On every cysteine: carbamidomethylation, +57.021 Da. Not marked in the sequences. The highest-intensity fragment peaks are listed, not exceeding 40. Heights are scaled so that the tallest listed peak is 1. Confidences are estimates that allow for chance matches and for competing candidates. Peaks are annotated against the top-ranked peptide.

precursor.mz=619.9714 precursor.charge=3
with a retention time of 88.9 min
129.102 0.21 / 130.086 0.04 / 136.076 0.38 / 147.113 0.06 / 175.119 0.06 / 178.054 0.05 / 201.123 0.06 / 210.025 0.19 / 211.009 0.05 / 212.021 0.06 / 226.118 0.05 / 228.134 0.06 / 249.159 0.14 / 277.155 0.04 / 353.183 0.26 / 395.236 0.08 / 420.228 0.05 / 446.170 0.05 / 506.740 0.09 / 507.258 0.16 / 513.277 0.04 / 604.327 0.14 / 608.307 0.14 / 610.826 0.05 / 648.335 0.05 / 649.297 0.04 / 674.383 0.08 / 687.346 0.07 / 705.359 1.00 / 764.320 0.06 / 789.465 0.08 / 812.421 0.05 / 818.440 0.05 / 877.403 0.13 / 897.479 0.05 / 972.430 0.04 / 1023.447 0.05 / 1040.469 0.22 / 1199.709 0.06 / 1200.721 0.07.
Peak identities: 147.113 (y(1) +K), 420.228 (y(3) +CL), 507.258 (y(4) +S), 608.307 (y(5) +T), 818.440 (y(7) +IP), 277.155 (b(2) +LY), 648.335 (b(5) +DKQ), 705.359 (b(6) +G), 353.183 (b(6)++), 877.403 (b(8) +N(deam)G), 1040.469 (b(9) +Y), 129.102 (y(1)-H2O), 130.086 (y(1)-NH3), 687.346 (b(6)-H2O), 1023.447 (b(9)-NH3), 249.159 (a(2)), 446.170 (int PTSC), 136.076 (imm(Y))
Candidate peptides:
  LYDKQGN(deam)GYIPTSCLK (95%)
Modifications: deamidation on N7 | Theoretical neutral mass: 1856.8979 Da | Precursor mass error: -2.9 ppm | Intensity explained: 67% | Backbone bonds with an ion: 9 of 15 | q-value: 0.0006 | Protein: Troponin C, isoform 2 (TpnC47D, P47948) | Protein positions: 98-113 | Species: Drosophila melanogaster | Precursor neutral mass: 1856.892 Da | Order taken from the database: L1-Y2, D3-Q5, N7-G8, I10-P11, C14-L15

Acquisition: Organism: Drosophila melanogaster. Sample details: material: whole larvae lysate; extract: anti-Myc immunoprecipitation. Proteolysis was carried out with trypsin. Analysis was carried out on Q Exactive.